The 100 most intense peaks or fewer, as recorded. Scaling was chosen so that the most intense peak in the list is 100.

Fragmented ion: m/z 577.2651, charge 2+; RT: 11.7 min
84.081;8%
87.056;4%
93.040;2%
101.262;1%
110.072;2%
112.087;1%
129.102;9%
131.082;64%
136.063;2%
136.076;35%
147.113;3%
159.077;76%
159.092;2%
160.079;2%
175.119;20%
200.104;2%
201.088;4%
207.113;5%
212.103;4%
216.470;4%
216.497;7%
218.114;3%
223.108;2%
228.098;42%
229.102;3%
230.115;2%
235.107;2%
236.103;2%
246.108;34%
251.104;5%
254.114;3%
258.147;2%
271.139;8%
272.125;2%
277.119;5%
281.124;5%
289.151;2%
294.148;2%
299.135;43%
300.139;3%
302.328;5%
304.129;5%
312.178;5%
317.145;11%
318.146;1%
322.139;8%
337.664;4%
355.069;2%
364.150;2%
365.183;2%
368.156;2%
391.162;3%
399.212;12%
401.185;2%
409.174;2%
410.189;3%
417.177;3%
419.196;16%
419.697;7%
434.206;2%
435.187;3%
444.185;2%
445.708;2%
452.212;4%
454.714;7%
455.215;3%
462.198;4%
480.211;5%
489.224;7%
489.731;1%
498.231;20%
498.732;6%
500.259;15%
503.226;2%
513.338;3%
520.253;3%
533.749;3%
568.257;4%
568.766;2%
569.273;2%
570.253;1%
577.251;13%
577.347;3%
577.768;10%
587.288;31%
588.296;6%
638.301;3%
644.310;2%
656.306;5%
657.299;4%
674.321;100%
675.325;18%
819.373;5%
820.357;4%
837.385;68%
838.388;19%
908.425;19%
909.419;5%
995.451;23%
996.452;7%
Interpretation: SASAYSSTSHR
How sure: 99%
Modifications: none
Calculated monoisotopic mass: 1152.5160 Da
Error: -0.3 ppm
Matched intensity: 84%
Backbone bonds with an ion: 10 of 10
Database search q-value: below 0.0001
Annotation: 674.32 y6 | 159.08 b2 | 837.39 y7 | 131.08 a2 | 299.14 b4-H2O | 228.10 b3-H2O | 136.08 imm. Y | 246.11 b3 | 587.29 y5 | 995.45 y9 | 498.23 y9^2 | 175.12 y1 | 908.43 y8 | 838.39 y7 13C | 675.33 y6 13C | 419.20 y7^2 | 500.26 y4 | 399.21 y3 | 317.15 b4 | 322.14 internal SAY | 996.45 y9 13C | 454.71 y8^2 | 489.22 y9-H2O^2 | 419.70 y7^2 13C | 498.73 y9^2 13C | 588.30 y5 13C | 656.31 y6-H2O | 312.18 y2 | 819.37 y7-H2O | 304.13 internal SAY-H2O | 480.21 b5 | 251.10 internal YS | 207.11 internal AY-CO | 568.26 precursor-H2O^2 | 462.20 b5-H2O | 657.30 y6-NH3 | 820.36 y7-NH3 | 337.66 y6^2 | 212.10 internal ASA-H2O | 452.21 a5 | 300.14 b4-H2O 13C | 410.19 y7-H2O^2 | 218.11 a3 | 229.10 b3-H2O 13C | 455.22 y8^2 13C | 533.75 y10^2 | 445.71 y8-H2O^2 | 110.07 imm. H | 235.11 internal AY | 289.15 a4 | 223.11 internal YS-CO | 160.08 b2 13C | 294.15 y5^2 | 230.12 internal ASA | 409.17 internal SAYS | 489.73 y9-H2O^2 13C | 318.15 b4 13C | 112.09 imm. R-NH3

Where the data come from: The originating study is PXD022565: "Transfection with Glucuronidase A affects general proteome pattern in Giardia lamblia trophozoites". Origin (species): Giardia duodenalis assemblage B. The digest was prepared with trypsin. Run on Q Exactive HF, fragmented with HCD.